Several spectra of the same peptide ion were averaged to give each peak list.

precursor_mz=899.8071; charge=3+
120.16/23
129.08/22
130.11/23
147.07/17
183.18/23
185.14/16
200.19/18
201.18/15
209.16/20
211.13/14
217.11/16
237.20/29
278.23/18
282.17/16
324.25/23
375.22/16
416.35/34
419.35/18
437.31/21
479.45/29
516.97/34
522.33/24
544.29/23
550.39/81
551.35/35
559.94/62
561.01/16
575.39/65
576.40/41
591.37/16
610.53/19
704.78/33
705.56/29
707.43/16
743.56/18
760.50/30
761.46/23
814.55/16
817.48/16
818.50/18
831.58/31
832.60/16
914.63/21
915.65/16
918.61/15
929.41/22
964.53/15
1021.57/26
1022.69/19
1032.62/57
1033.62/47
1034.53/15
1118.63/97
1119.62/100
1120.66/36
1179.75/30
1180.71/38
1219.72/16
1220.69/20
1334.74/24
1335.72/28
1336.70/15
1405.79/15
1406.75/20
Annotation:
120.16: imm. F
129.08: y1-H2O+
130.11: y1-NH3+
147.07: y1+
209.16: a2+
237.20: b2+
278.23: y2+
324.25: b3+
416.35: b8++
419.35: b4-H2O+
437.31: b4+
516.97: b11++
550.39: b5+
551.35: b5+ 13C
559.94: y10++
575.39: y5+
610.53: y11++
760.50: b7+
817.48: y7+
831.58: b8+
832.60: b8+ 13C
918.61: b9+
964.53: y8+
1021.57: y9+
1022.69: y9+ 13C
1032.62: b11+
1033.62: b11+ 13C
1118.63: y10+
1179.75: b12+
1219.72: y11+
1334.74: y12+
1405.79: y13+
Proposed sequence: HVSLLPIASGGFLADTPGFNQPSLMK
Match confidence: near certain, 99%
Elemental formula: C123H193N31O35S
Explained intensity: 57%
Bonds covered: 19 of 25
Stretches of unproven order: H1-V2, P6-I7, N20-Q21, P22-L24

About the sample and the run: Taxonomy: Zea mays. Frag. method: HCD. The fragment scans are low resolution (about ±0.5 m/z).